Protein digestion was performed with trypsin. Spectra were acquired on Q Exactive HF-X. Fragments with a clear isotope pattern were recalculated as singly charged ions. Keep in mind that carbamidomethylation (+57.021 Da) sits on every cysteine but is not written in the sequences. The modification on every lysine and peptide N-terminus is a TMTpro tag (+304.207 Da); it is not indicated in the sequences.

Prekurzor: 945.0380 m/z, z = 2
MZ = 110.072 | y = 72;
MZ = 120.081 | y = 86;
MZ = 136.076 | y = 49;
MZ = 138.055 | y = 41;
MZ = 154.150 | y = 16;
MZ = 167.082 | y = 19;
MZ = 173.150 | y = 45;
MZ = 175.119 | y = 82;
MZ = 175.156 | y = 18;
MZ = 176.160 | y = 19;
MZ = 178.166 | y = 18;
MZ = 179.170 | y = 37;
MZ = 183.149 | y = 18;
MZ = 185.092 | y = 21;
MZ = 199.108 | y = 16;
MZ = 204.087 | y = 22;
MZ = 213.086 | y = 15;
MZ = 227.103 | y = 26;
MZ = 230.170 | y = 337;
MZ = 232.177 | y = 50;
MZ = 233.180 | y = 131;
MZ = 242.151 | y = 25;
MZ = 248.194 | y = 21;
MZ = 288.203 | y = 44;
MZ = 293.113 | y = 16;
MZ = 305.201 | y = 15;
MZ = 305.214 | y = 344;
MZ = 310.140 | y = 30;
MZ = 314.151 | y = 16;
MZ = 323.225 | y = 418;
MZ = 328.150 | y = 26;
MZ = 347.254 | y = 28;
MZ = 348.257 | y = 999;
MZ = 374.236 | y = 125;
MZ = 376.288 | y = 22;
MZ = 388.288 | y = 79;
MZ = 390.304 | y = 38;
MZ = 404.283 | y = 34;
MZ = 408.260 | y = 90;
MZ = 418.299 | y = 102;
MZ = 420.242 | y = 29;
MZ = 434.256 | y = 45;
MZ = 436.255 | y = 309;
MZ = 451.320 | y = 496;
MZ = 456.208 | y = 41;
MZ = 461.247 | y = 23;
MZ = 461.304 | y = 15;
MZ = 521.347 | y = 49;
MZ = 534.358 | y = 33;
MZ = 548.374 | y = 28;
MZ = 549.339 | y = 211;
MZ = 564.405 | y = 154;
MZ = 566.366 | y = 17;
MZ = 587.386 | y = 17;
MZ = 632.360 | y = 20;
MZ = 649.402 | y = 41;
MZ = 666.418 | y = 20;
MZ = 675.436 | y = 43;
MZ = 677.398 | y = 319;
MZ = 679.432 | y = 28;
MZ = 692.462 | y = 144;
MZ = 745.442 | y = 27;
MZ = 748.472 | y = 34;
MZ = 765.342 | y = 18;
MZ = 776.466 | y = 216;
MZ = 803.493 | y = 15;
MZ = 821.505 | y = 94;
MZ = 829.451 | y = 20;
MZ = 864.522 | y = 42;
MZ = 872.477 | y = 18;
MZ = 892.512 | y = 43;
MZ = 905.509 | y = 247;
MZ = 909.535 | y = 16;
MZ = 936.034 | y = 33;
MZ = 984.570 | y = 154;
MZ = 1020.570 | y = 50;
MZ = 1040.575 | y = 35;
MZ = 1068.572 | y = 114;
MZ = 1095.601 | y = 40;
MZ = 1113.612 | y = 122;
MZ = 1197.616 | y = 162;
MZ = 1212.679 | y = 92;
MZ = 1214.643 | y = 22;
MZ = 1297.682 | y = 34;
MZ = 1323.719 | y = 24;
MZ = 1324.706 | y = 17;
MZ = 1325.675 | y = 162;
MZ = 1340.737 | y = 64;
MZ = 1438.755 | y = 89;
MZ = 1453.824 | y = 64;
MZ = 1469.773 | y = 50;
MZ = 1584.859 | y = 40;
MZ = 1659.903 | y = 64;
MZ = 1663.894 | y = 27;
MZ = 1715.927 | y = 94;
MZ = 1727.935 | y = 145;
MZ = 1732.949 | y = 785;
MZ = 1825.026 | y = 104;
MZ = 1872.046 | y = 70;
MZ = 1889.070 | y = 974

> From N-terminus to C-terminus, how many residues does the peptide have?
Its length is 10 residues.

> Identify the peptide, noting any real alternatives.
{"MLQVEYEQLK": "99%"}

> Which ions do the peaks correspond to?
136.076	Imm-Y
305.214	intact tag
408.260	a1
436.255	b1
451.320	y1
521.347	a2
549.339	b2
564.405	y2
649.402	a3
675.436	y3-NH3
677.398	b3
692.462	y3
748.472	a4
776.466	b4
803.493	y4-H2O
821.505	y4
905.509	b5
936.034	p-H2O 2+
984.570	y5
1040.575	a6
1068.572	b6
1095.601	y6-H2O
1113.612	y6
1197.616	b7
1212.679	y7
1297.682	a8
1323.719	y8-NH3
1325.675	b8
1340.737	y8
1438.755	b9
1453.824	y9
1889.070	p

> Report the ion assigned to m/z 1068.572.
The identity of the m/z 1068.572 peak is b6: the first 6 residues (MLQVEY), charge 1+.

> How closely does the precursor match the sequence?
The calculated m/z is 945.0385, so the error is -0.6 ppm.

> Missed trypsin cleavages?
It has none.